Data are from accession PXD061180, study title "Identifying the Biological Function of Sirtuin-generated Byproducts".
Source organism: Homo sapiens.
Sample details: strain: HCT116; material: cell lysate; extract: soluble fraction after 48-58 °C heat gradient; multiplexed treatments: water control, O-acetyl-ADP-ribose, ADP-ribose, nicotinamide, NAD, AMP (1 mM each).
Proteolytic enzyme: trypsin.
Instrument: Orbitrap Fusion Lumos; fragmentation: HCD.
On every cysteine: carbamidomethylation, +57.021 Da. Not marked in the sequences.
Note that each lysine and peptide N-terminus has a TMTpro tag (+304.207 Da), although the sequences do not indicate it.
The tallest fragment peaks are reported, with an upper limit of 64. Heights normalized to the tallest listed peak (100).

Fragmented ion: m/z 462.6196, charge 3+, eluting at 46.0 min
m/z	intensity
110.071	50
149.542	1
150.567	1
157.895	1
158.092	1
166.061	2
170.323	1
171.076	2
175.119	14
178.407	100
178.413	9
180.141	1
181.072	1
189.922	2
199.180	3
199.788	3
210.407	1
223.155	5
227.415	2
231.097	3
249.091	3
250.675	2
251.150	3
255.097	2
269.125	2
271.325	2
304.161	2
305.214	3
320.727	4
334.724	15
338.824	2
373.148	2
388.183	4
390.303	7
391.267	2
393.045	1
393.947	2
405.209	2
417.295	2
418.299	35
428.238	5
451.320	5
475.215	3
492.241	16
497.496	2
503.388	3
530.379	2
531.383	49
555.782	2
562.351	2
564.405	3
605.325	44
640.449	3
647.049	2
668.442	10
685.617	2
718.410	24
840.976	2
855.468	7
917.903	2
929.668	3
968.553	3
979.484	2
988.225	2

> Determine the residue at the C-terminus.
Arginine, written R.

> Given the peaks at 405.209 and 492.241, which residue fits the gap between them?
Observed difference: 87.032. Matching residue: serine (S). Residue mass: 87.032.

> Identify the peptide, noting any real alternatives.
LIHILSTER (confidence 99%)

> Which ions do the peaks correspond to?
175.119,y1
304.161,y2
405.209,y3
492.241,y4
605.325,y5
718.410,y6
855.468,y7
428.238,y7^2
968.553,y8
418.299,b1
531.383,b2
668.442,b3
334.724,b3^2
391.267,b4^2
158.092,y1-17
388.183,y3-17
475.215,y4-17
390.303,a1
503.388,a2
640.449,a3
223.155,internal-IH-28
231.097,internal-TE
251.150,internal-IH
110.071,imm(H)
305.214,whole tag

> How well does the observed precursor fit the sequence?
Theoretical m/z = 462.6194, thus error = +0.5 ppm.

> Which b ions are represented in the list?
b1, b2, b3 and b4.